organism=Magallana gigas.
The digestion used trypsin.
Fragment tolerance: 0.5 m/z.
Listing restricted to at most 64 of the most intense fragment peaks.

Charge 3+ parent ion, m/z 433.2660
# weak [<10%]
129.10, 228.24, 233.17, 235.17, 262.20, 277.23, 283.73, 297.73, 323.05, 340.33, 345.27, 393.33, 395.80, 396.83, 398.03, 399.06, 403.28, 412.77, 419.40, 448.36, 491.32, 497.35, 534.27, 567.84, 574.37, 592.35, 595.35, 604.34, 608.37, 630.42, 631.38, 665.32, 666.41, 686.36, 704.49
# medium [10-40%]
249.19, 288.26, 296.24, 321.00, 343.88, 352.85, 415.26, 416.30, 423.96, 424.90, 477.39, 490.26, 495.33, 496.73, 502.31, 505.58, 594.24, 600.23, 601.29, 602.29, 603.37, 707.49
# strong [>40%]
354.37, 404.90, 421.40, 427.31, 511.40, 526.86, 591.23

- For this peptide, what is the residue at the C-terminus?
  It is arginine (R).

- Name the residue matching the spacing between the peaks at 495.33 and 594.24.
  The separation is 98.91, consistent with valine (V) at residue mass 99.07.

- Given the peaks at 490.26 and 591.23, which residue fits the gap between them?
  Observed 100.97, residue mass 101.05, matched to threonine (T).

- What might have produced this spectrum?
  #1 VKVPAVLTSDLR [firm, 99%]

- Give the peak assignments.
  288.26 (y2); 403.28 (y3); 490.26 (y4); 591.23 (y5); 296.24 (y5^2); 704.49 (y6); 352.85 (y6^2); 600.23 (y11^2); 228.24 (b2); 495.33 (b5); 594.24 (b6); 297.73 (b6^2); 707.49 (b7); 354.37 (b7^2); 404.90 (b8^2); 448.36 (b9^2); 477.39 (b5-H2O or y9-H2O^2); 427.31 (p-H2O^3); 491.32 (y4 13C); 592.35 (y5 13C); 595.35 (b6 13C)

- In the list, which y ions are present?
  y2, y3, y4, y5, y6 and y11.

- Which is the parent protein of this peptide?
  Electron transfer flavoprotein subunit beta (CGI_10011511, K1PB82), residues 175 to 186; number of other genes with the same peptide: 1.

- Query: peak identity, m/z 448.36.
  m/z 448.36: b9^2, the first 9 residues (VKVPAVLTS), charge 2+.